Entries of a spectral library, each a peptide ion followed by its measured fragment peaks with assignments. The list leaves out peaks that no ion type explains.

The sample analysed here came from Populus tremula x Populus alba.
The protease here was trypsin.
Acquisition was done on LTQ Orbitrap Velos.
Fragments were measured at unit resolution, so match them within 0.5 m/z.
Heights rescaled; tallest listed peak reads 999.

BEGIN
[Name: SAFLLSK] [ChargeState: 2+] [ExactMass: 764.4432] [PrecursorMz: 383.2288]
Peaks
131.05 : 152 [a2]
159.07 : 221 [b2]
234.18 : 45 [y2]
304.25 : 73 [y5^2+]
306.08 : 59 [b3]
347.30 : 65 [y3]
374.05 : 106 [parent-H2O^2+]
419.21 : 33 [b4]
460.37 : 121 [y4]
461.40 : 33 [y4 isotope]
532.44 : 33 [b5]
607.40 : 999 [y5]
608.41 : 370 [y5 isotope]
END
Match confidence: 0.99